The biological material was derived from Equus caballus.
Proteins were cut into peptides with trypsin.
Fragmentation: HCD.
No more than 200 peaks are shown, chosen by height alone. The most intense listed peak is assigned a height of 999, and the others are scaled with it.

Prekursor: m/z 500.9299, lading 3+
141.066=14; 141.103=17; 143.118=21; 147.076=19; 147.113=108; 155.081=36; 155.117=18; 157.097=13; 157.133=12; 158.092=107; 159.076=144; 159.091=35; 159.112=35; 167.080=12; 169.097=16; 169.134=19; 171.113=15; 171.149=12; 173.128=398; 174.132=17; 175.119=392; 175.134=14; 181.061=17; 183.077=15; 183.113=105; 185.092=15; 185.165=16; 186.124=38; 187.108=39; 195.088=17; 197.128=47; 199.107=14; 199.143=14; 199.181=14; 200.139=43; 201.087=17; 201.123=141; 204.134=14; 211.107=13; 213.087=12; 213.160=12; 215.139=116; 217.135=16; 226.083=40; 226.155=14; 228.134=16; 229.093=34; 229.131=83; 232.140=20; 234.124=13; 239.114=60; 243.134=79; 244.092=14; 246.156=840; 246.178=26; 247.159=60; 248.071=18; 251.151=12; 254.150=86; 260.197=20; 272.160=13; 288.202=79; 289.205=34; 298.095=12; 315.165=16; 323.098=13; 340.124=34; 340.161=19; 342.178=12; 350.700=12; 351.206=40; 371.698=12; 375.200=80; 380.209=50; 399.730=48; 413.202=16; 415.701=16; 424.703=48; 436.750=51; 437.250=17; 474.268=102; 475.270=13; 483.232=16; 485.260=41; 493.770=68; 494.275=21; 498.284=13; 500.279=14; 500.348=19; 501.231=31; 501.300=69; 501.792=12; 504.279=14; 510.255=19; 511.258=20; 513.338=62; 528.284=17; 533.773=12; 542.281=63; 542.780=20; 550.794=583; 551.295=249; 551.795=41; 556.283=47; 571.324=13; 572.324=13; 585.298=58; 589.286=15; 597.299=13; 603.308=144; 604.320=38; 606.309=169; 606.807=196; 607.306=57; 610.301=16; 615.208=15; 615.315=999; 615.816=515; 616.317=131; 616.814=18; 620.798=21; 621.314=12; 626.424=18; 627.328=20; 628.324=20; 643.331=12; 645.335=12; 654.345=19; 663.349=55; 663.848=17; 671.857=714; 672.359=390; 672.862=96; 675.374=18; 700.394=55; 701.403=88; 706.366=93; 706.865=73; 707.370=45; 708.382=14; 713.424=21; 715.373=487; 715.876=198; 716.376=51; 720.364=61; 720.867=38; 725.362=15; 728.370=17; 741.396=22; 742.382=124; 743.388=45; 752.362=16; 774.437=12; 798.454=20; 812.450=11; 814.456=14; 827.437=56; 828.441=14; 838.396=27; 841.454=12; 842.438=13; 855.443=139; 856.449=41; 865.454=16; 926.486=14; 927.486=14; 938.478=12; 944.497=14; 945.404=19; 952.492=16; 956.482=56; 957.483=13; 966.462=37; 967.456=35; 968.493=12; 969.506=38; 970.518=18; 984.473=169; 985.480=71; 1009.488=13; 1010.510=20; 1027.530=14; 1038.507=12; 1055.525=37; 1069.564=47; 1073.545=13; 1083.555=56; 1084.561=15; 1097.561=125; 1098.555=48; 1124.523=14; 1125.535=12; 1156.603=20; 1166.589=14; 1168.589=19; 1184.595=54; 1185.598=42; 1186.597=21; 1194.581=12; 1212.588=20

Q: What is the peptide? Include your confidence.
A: ASLENNLREVEAR (0.99)

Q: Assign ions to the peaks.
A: 615.315 y10 2+; 246.156 y2; 671.857 y11 2+; 550.794 y9 2+; 615.816 y10 2+ 13C; 715.373 y12 2+; 173.128 SL-CO internal; 175.119 y1; 672.359 y11 2+ 13C; 551.295 y9 2+ 13C; 715.876 y12 2+ 13C; 606.807 y10-NH3 2+; 606.309 y10-H2O 2+; 603.308 y5; 159.076 b2; 201.123 SL internal; 616.317 y10 2+ 13C2; 215.139 LE-CO internal; 158.092 y1-NH3; 183.113 SL-H2O internal; 474.268 y4; 672.862 y11 2+ 13C2; 706.366 y12-H2O 2+; 254.150 b3-H2O; 229.131 y2-NH3; 375.200 y3; 243.134 LE internal; 706.865 y12-H2O 2+ 13C; 493.770 y8 2+; 542.281 y9-NH3 2+; 247.159 y2 13C; 585.298 y5-H2O; 607.306 y10-NH3 2+ 13C; 1083.555 y9-NH3; 663.349 y11-NH3 2+; 436.750 y7 2+; 716.376 y12 2+ 13C2; 380.209 y6 2+; 707.370 y12-H2O 2+ 13C2; 200.139 NL-CO internal; 551.795 y9 2+ 13C2; 485.260 y8-NH3 2+; 226.083 EN-H2O internal; 969.506 y8-NH3; 229.093 NN internal; 741.396 y6-H2O; 494.275 y8 2+ 13C; 1212.588 y10-NH3; 542.780 y9-NH3 2+ 13C; 616.814 y10 2+ 13C3; 201.087 EA internal; 437.250 y7 2+ 13C; 663.848 y11-NH3 2+ 13C; 174.132 SL-CO internal 13C; 228.134 NL internal; 183.077 EA-H2O internal; 1084.561 y9-NH3 13C; 244.092 EN internal; 141.066 b2-H2O; 475.270 y4 13C; 272.160 b3; 371.698 y6-NH3 2+; 342.178 NNL internal

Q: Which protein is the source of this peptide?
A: Keratin 18 (KRT18, A0A9L0QY80), residues 326 to 338; the same sequence is also encoded elsewhere (other genes: 1).

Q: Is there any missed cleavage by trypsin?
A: Yes, 1; the enzyme did not cut after R8.